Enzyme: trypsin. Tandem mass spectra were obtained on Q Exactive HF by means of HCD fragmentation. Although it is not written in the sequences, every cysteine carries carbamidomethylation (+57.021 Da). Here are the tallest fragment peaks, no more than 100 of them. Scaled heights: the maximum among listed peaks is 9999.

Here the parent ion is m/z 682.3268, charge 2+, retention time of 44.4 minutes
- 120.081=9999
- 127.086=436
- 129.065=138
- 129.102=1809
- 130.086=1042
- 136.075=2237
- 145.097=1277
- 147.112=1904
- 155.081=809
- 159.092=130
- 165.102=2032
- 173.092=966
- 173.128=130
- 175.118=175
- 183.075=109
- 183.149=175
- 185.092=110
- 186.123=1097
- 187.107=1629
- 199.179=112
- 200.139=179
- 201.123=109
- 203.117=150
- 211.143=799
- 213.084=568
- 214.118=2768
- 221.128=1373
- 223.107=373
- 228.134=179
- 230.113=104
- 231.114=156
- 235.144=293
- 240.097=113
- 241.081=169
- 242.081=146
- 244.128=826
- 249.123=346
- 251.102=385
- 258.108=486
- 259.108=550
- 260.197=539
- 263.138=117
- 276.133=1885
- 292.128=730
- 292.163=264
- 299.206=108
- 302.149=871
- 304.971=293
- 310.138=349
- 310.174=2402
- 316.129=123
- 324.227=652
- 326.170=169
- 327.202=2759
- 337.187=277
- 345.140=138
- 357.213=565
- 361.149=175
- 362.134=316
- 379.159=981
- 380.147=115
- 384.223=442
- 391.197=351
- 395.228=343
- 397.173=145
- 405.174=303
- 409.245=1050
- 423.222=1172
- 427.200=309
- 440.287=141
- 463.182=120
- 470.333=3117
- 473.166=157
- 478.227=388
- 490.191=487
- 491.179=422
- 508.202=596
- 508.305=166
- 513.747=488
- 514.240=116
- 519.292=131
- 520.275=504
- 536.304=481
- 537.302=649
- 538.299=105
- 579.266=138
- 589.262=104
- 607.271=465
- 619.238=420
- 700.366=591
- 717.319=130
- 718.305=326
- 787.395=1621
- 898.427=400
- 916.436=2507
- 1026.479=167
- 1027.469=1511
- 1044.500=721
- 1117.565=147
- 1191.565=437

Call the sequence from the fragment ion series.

The precursor sits at m/z 682.3268 with charge 2+, so the neutral mass is 1362.639 Da.

y series, read from the C-terminus, starting from water plus a proton (19.018):
y1 147.112: +128.094 = K
y2 310.174: +163.062 = Y
y3 409.245: +99.071 = V
y4 537.302: +128.057 = Q
y5 700.366: +163.064 = Y
y6 787.395: +87.029 = S
y7 916.436: +129.041 = E
y8 1044.500: +128.064 = Q
y9 1191.565: +147.065 = F
From: last y ion; to: whole peptide (MH+); difference: 172.08 = perhaps A + T (order unknown)

Result: {172.08}FQESYQVYK, incomplete where a mass is shown.

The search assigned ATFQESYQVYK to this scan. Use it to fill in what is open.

AT accounts for the 172.08 gap (calc. 172.085).
Its calculated mass is 1362.646 Da, and the precursor gives 1362.639.

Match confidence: confident
Fragment annotation: 120.081 (imm(F)), 916.436 (y7), 310.174 (y2), 136.075 (imm(Y)), 147.112 (y1), 276.133 (internal-FQ), 129.102 (y1-H2O), 787.395 (y6), 1027.469 (y8-NH3), 221.128 (internal-TF-CO), 145.097 (a2), 409.245 (y3), 130.086 (y1-NH3), 379.159 (internal-SYQ), 173.092 (b2), 302.149 (b3-H2O), 155.081 (b2-H2O), 292.128 (internal-YQ), 1044.500 (y8), 537.302 (y4), 508.202 (internal-QESY), 700.366 (y5), 520.275 (y4-NH3), 513.747 (y8-H2O^2), 258.108 (internal-QE), 1191.565 (y9), 898.427 (y7-H2O), 478.227 (internal-SYQV), 251.102 (internal-SY), 223.107 (internal-SY-CO), 391.197 (internal-YQV), 249.123 (internal-TF), 362.134 (internal-ESY-H2O), 405.174 (internal-FQE), 235.144 (internal-VY-CO), 292.163 (a3), 228.134 (internal-QV), 200.139 (internal-QV-CO), 361.149 (internal-SYQ-H2O), 1026.479 (y8-H2O), 231.114 (internal-TF-H2O), 345.140 (internal-QES), 519.292 (y4-H2O), 263.138 (internal-VY), 514.240 (y8-NH3^2), 380.147 (internal-ESY), 240.097 (internal-QE-H2O), 230.113 (internal-QE-CO)